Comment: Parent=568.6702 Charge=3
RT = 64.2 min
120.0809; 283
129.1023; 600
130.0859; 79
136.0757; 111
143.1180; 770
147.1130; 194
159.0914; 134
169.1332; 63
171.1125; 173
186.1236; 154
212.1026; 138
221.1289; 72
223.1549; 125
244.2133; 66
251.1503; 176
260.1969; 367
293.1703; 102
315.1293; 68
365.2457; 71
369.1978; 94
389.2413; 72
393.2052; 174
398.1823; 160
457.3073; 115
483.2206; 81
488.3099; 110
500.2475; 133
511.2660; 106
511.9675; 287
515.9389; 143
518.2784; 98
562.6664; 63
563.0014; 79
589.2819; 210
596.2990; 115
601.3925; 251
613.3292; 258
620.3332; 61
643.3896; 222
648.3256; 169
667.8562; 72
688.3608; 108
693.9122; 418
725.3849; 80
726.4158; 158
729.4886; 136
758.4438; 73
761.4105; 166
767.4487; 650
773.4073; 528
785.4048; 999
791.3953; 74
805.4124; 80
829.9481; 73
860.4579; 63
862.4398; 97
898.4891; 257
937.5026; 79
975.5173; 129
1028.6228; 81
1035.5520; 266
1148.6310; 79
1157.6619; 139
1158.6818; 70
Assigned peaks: 147.1130 is y1+, 260.1969 is y2+, 389.2413 is y3+, 488.3099 is y4+, 601.3925 is y5+, 729.4886 is y6+, 365.2457 is y6++, 457.3073 is y8++, 1028.6228 is y9+, 643.3896 is y11++, 693.9122 is y12++, 767.4487 is y13++, 511.9675 is y13+++, 171.1125 is b2+, 791.3953 is b7+, 862.4398 is b8+, 975.5173 is b9+, 129.1023 is y1-H2O+, 130.0859 is y1-NH3+, 758.4438 is y13-H2O++, 143.1180 is a2+, 562.6664 is prec-H2O+++, 563.0014 is prec-NH3+++, 120.0809 is imm F
Candidate: GIFTKEDALKLVELK (firm)
Elemental formula: C79H134N18O23
Bond coverage: 12 of 14
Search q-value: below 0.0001
Source protein: Pyruvate dehydrogenase protein X component, mitochondrial (Pdhx, Q8BKZ9)
Location: 209-223
Stretches of unproven order: G1-I2, K5-E6
Likely co-fragmented peptide: GKENALLPNWLHLPVGYHGR (4+), giving 186.1236 is b2+, 369.1978 is y3+, 500.2475 is b5+, 589.2819 is y5+, 613.3292 is b6+, 726.4158 is b7+, 785.4048 is y7+, 898.4891 is y8+, 1035.5520 is y9+, 1148.6310 is y10+

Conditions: The analysed material came from Mus musculus. Conditions of this sample: material: kidney; time: adult; extract: 80S ribosome (monosome) proteins. Peptides were produced with trypsin as the protease. Instrument = Orbitrap Fusion Lumos; fragmentation = HCD.